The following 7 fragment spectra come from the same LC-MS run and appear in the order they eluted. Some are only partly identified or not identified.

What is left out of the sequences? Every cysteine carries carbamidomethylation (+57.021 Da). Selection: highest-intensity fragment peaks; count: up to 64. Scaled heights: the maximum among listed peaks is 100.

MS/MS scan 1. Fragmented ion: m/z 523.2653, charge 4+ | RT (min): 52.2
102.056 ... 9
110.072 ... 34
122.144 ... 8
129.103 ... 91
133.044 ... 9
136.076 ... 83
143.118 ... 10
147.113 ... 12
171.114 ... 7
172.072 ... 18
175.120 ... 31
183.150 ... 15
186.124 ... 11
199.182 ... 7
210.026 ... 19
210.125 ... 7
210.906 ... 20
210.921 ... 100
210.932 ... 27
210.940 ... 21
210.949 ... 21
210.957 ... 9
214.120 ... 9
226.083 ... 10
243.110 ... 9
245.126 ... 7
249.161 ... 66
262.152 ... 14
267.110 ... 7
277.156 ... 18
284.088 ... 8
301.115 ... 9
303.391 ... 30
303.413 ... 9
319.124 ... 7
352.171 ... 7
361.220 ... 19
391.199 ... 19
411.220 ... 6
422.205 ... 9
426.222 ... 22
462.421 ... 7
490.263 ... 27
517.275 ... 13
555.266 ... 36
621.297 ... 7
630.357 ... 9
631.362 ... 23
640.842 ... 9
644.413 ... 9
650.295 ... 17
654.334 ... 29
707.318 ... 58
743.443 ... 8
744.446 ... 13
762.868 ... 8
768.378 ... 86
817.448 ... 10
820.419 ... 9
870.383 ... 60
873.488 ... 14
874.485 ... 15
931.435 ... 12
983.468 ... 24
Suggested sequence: KVAEHGNQNKLYGCEVSR with an M+1 precursor
Confidence in the match: 0.99
Also possible: none
Cleavages seen: 10 of 17
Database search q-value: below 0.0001
Marked peaks:
- E immonium, 102.056
- H immonium, 110.072
- C(cam) immonium, 133.044
- Y immonium, 136.076
- y1, 175.120
- y2-NH3, 245.126
- y2, 262.152
- y3, 361.220
- y4, 490.263
- y16³⁺, 621.297
- y5, 650.295
- y6, 707.318
- y13²⁺, 762.868
- y7, 870.383
- y16²⁺, 931.435
- y8, 983.468

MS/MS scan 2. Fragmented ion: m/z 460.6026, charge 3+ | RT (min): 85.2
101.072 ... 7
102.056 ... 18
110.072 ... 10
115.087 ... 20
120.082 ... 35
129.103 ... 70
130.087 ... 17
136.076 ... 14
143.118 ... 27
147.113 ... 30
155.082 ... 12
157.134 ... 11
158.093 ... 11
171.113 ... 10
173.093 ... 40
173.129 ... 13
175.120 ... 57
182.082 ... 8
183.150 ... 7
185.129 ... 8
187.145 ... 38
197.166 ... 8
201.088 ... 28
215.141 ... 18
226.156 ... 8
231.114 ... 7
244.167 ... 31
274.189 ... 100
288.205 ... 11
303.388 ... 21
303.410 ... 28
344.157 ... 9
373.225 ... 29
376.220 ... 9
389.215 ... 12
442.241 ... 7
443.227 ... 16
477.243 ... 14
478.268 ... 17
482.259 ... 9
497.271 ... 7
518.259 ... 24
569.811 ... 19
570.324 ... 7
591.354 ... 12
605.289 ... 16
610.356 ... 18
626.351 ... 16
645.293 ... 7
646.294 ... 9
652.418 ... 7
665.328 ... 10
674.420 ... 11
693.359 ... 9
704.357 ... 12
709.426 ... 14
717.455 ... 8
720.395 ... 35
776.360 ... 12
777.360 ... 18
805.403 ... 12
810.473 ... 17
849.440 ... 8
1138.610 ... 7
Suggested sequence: unidentified

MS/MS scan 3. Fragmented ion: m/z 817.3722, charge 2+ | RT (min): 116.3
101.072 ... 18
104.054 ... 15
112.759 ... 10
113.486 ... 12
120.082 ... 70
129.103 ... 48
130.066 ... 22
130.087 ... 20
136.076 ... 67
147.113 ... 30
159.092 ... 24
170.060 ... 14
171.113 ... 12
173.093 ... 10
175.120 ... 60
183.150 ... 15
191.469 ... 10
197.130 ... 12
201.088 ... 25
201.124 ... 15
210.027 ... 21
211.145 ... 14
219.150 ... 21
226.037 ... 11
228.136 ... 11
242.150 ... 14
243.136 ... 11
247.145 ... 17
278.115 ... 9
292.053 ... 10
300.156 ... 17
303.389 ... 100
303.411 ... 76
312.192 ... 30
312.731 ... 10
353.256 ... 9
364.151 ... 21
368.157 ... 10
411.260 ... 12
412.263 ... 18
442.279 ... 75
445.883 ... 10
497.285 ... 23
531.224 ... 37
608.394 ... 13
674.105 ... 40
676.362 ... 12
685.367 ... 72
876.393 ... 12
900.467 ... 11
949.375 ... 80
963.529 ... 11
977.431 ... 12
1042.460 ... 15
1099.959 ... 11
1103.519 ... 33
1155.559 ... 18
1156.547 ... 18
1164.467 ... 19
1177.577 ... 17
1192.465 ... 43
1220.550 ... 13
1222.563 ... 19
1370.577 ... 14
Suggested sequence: VFFDMTADNEPLGR with a sodium ion in place of a proton (+21.982 Da); the site is not settled
Confidence in the match: 0.35
Also possible: none
Marked peaks:
- M immonium, 104.054
- F immonium, 120.082
- y1, 175.120
- a2, 219.150
- b2, 247.145
- y4, 442.279
- b4, 531.224
- y6, 685.367
- b8, 949.375
- y10, 1103.519
- a10, 1164.467
- b10, 1192.465
- y12-NH3, 1370.577

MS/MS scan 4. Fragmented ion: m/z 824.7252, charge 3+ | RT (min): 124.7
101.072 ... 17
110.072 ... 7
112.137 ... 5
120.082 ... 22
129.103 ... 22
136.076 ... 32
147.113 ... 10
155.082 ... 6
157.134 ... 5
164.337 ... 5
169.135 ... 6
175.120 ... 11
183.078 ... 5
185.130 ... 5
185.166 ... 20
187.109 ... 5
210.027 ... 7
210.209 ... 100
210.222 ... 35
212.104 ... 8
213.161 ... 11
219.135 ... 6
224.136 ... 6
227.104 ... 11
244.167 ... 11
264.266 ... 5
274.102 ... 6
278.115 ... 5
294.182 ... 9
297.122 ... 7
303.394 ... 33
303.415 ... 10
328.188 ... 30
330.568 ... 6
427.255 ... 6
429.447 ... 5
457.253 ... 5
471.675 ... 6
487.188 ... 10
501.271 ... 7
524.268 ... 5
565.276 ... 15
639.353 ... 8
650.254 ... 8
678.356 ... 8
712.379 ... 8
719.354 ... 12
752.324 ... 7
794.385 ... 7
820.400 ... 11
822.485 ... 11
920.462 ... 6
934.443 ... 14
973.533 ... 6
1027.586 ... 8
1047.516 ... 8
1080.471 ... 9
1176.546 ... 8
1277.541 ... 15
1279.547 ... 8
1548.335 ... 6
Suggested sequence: LVDVPEMEYFANQNTGEVCVR with an M+2 precursor
Confidence in the match: 0.90
Also possible: none
Cleavages seen: 8 of 20
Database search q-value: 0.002
Marked peaks:
- Q immonium, 101.072
- F immonium, 120.082
- Y immonium, 136.076
- y1, 175.120
- a2, 185.166
- b2, 213.161
- b3, 328.188
- b4, 427.255
- internal PEME, 487.188
- internal PEMEY, 650.254
- y6, 719.354
- y7, 820.400
- y8, 934.443
- y10, 1176.546

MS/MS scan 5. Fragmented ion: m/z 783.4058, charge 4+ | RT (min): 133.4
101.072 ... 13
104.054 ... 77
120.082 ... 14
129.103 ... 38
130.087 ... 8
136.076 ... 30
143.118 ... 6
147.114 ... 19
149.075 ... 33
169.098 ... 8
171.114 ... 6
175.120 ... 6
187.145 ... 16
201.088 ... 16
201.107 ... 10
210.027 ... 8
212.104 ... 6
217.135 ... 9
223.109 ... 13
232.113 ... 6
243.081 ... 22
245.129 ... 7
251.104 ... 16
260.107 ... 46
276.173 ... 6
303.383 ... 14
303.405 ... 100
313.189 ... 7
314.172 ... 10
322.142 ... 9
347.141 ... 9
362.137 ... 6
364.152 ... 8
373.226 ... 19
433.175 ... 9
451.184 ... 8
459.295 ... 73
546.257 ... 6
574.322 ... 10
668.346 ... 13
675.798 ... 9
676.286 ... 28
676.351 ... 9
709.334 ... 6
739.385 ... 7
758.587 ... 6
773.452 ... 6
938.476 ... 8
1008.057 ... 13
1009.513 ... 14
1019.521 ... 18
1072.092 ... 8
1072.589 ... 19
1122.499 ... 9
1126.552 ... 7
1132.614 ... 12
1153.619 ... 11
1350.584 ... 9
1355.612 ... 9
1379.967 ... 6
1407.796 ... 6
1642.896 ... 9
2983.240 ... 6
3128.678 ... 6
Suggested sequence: MQSYAELYGAPFKPAQTLLDMAKDPSKK with an M+2 precursor
Confidence in the match: 0.90
Also possible: none
Cleavages seen: 12 of 27
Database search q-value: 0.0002
Marked peaks:
- Q immonium, 101.072
- M immonium, 104.054
- F immonium, 120.082
- y1-H2O, 129.103
- y1-NH3, 130.087
- Y immonium, 136.076
- y1, 147.114
- a2, 232.113
- b2-NH3, 243.081
- b2, 260.107
- internal PSK, 313.189
- internal AEL, 314.172
- internal SYA, 322.142
- b3, 347.141
- internal YAE, 364.152
- internal PFK, 373.226
- internal SYAE, 451.184
- y4, 459.295
- y5, 574.322
- y7, 773.452
- y18²⁺, 1008.057
- y9, 1019.521
- y20²⁺, 1072.092
- y20²⁺ M+1, 1072.589
- y10, 1132.614
- y21²⁺, 1153.619
- y15, 1642.896

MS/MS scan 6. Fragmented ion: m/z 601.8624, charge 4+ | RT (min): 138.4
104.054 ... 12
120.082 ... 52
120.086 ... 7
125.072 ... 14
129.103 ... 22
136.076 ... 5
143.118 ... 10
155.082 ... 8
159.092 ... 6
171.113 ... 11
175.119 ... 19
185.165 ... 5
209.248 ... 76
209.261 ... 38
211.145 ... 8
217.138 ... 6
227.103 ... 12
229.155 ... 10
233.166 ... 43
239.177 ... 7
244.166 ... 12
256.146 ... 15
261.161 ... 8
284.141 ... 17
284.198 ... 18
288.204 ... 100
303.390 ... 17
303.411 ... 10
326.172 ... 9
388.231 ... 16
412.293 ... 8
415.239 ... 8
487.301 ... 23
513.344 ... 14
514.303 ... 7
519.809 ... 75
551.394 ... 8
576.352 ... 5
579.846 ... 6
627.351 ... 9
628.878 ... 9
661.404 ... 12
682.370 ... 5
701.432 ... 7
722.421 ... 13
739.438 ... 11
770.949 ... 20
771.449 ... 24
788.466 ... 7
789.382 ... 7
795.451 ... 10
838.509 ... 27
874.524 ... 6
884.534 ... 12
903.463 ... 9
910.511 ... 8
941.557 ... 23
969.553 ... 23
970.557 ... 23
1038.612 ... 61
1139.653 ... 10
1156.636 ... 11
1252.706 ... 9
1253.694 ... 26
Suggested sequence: TKLGLPEVMLGLLPGGGGTVRLPK with an M+1 precursor
Confidence in the match: 0.90
Also possible: none
Cleavages seen: 11 of 23
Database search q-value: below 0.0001
Marked peaks:
- M immonium, 104.054
- y1-H2O, 129.103
- y2, 244.166
- internal LGL, 284.198
- internal PEV, 326.172
- internal KLGL, 412.293
- internal MLGL, 415.239
- b5, 513.344
- y11²⁺, 519.809
- y12²⁺, 576.352
- y14²⁺, 661.404
- b7, 739.438
- b8, 838.509
- y9, 884.534
- y10, 941.557
- b9, 969.553
- b9 M+1, 970.557
- y11, 1038.612
- b11, 1139.653

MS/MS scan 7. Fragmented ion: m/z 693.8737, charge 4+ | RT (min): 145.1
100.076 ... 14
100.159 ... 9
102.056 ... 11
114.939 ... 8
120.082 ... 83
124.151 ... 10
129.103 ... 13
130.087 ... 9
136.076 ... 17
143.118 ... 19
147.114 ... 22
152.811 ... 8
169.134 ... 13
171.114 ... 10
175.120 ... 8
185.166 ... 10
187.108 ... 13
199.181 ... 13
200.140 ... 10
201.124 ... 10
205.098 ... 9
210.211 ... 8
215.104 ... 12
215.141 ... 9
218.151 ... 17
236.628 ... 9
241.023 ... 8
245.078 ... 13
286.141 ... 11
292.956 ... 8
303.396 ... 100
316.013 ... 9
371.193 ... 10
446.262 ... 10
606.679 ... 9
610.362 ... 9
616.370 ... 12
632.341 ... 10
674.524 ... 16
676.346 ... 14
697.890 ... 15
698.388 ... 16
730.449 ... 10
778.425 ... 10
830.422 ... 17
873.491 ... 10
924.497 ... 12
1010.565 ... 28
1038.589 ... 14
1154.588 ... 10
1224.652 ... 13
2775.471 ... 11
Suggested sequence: FGFPVGAATLADEVGIDVGSHIAVDLAK with an M+3 precursor
Confidence in the match: 0.90
Also possible: none
Cleavages seen: 9 of 27
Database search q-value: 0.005
Marked peaks:
- E immonium, 102.056
- F immonium, 120.082
- y1-H2O, 129.103
- y1-NH3, 130.087
- y1, 147.114
- y2-H2O, 200.140
- y2-NH3, 201.124
- b2, 205.098
- y2, 218.151
- internal EVG, 286.141
- y4, 446.262
- y6, 616.370
- b7, 676.346
- y14²⁺, 697.890
- y14²⁺ M+1, 698.388
- b9-H2O, 830.422
- y10, 1010.565
- y12, 1224.652

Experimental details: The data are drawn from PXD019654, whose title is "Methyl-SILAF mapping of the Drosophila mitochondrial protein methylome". This sample is of Drosophila melanogaster origin. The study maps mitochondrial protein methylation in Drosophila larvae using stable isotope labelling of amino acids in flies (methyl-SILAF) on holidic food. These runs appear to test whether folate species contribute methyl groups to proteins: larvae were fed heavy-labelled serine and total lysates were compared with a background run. The digesting enzyme was trypsin. Peptides were fragmented with HCD.